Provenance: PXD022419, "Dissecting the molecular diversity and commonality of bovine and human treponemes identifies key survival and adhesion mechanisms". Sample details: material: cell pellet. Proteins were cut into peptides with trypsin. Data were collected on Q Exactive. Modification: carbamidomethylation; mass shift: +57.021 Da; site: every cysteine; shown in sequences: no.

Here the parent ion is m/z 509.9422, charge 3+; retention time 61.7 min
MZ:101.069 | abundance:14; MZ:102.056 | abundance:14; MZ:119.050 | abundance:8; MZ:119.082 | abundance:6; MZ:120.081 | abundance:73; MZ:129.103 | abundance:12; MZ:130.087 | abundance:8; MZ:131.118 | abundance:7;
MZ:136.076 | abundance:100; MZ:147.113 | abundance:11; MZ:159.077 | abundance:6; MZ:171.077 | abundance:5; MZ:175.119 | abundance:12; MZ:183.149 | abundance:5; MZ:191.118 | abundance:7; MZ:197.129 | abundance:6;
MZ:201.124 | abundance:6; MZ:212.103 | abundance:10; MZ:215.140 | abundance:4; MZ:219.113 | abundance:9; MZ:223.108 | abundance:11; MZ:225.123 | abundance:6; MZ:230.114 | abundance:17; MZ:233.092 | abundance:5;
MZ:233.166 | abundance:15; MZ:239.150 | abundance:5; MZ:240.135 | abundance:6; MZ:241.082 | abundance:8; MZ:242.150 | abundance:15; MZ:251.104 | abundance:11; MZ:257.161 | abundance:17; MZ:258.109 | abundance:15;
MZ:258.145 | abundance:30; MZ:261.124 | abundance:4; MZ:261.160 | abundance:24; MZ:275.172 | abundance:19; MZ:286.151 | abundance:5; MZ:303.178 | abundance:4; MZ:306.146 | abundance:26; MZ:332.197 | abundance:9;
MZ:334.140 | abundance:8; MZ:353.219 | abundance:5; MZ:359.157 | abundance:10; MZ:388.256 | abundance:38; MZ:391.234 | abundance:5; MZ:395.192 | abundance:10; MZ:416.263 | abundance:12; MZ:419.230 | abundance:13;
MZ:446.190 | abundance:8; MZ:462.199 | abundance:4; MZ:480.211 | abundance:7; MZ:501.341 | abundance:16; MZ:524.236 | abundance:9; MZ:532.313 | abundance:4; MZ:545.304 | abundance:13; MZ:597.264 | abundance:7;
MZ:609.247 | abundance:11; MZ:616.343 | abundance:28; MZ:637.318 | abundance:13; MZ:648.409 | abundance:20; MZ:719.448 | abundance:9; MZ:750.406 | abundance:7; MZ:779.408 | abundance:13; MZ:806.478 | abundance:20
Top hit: YSTQEISAFILQK [firm]
Modified residues: none; Molecular formula: C70H110N16O22; Error: +4.4 ppm; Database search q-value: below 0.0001; Residues whose order the peaks leave open: Y1-S2, T3-Q4
Labelled peaks:
102.056	E immonium
120.081	F immonium
129.103	y(1)-H2O
130.087	y(1)-NH3
136.076	Y immonium
147.113	y(1)
159.077	int SA
191.118	int AF-CO
201.124	int IS
212.103	int TQ-H2O
219.113	int AF
223.108	a(2)
230.114	int TQ
233.092	b(2)-H2O
233.166	int FI-CO
242.150	int LQ
251.104	b(2)
257.161	y(2)-H2O
258.109	int QE
258.145	y(2)-NH3
261.160	int FI
275.172	y(2)
306.146	int SAF
332.197	int AFI
334.140	b(3)-H2O
359.157	int TQE
388.256	y(3)
419.230	int ISAF
446.190	int STQE
462.199	b(4)-H2O
480.211	b(4)
501.341	y(4)
609.247	b(5)
648.409	y(5)
719.448	y(6)
806.478	y(7)